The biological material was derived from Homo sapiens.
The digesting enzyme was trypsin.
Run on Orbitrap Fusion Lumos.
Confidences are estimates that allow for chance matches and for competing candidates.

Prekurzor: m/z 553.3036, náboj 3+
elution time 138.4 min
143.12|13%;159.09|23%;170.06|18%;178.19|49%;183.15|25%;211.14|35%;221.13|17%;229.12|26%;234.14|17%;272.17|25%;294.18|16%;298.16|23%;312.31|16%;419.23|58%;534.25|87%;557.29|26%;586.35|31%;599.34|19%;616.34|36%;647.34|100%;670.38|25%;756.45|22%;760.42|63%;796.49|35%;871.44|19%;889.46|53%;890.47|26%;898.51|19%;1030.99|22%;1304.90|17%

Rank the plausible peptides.
ISDLGLAVELLDGQSK, probability 99%

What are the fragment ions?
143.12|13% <?>;159.09|23% <?>;170.06|18% <?>;178.19|49% <?>;183.15|25% <?>;211.14|35% <?>;221.13|17% <?>;229.12|26% <internal DL>;234.14|17% <y2>;272.17|25% <?>;294.18|16% <?>;298.16|23% <?>;312.31|16% <?>;419.23|58% <y4>;534.25|87% <y5>;557.29|26% <?>;586.35|31% <?>;599.34|19% <b6>;616.34|36% <?>;647.34|100% <y6>;670.38|25% <b7>;756.45|22% <?>;760.42|63% <y7>;796.49|35% <?>;871.44|19% <y8-H2O>;889.46|53% <y8>;890.47|26% <?>;898.51|19% <?>;1030.99|22% <?>;1304.90|17% <?>

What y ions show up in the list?
y2, y4, y5, y6, y7 and y8.